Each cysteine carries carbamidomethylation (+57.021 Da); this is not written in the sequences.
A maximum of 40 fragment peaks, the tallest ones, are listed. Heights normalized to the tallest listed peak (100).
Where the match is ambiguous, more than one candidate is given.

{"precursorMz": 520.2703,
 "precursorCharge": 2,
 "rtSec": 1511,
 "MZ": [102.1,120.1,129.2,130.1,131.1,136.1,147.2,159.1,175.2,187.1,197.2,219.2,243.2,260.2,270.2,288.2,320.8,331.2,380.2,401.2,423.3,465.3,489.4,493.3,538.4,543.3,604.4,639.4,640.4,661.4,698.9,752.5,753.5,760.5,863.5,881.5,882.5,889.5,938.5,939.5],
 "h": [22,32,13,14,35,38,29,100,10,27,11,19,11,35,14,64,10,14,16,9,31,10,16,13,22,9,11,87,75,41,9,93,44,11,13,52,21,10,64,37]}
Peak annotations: 147.2 is y1 | 423.3 is y3 | 538.4 is y4 | 639.4 is y5 | 752.5 is y6 | 881.5 is y7 | 938.5 is y8 | 159.1 is b2 | 288.2 is b3 | 401.2 is b4 | 129.2 is y1-H2O | 130.1 is y1-NH3 | 243.2 is y2-NH3 | 863.5 is y7-H2O | 270.2 is b3-H2O | 131.1 is a2 | 260.2 is y2 or a3 | 136.1 is immonium Y | 753.5 is y6 iso1 | 882.5 is y7 iso1 | 939.5 is y8 iso1
Candidates, best first:
* TGELTDYLK (confident)
Mods: none
Precursor mass error: +2.6 ppm
Cleavages seen: 7 of 8
From protein: Rieske (2Fe-2S) domain protein (Nmar_0965, A9A2F0)
Protein positions: 72-80
Stretches of unproven order: Y7-L8

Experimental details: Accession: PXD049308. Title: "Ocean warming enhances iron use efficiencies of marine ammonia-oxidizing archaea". Sample organism: Nitrosopumilus maritimus SCM1. The sample: strain: SCM1; material: whole cells; medium: trace metal clean medium with 1 mM ammonia. Peptides were generated by digestion with trypsin. Measured on Orbitrap Fusion. Low-resolution MS/MS; allow 0.5 m/z on fragment masses.